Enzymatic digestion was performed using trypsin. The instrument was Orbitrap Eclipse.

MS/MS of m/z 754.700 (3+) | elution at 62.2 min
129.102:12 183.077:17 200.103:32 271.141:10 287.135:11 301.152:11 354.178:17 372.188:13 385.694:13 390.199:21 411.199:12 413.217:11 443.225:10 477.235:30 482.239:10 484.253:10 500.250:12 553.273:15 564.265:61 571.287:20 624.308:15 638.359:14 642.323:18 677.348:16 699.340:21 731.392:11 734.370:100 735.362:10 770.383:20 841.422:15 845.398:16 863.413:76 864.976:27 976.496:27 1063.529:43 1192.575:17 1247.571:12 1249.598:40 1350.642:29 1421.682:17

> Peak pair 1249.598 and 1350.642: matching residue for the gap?
That is a gap of 101.044, so it matches threonine (T) (residue mass 101.048).

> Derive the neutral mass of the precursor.
2261.078 Da, calculated as (m/z − 1.00728) × 3.

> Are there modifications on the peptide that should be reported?
Negative.

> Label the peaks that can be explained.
{"y4+": 390.199, "y5+": 477.235, "y6+": 564.265, "y7+": 677.348, "y8+": 734.370, "y9+": 863.413, "y10+": 976.496, "y11+": 1063.529, "y12+": 1192.575, "y13+": 1249.598, "y14+": 1350.642, "y15+": 1421.682, "b2+": 200.103, "b3+": 287.135, "b6+": 500.250, "b7+": 571.287, "b8+": 642.323, "b9+": 699.340, "b10+": 770.383, "b11+": 841.422, "y1-H2O+": 129.102, "y4-H2O+": 372.188, "y9-H2O+": 845.398, "b2-NH3+": 183.077, "b5-H2O+": 411.199, "b6-H2O+": 482.239, "b7-H2O+": 553.273, "b8-H2O+": 624.308, "int AAAG": 271.141, "int SAAA": 301.152}

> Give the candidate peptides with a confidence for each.
AQSAAAAAGAAATGESLEGLSSGGEK (99%)

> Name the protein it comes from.
SANT domain-containing protein (TGME49_237520, S8GDT4), residues 618 to 643.

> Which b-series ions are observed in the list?
b2, b3, b6, b7, b8, b9, b10 and b11.

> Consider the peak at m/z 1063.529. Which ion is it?
m/z 1063.529 is due to y11+, that is, the last 11 residues (SLEGLSSGGEK), charge 1+.

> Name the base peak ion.
m/z 734.370, ion y8+, the last 8 residues (GLSSGGEK), charge 1+.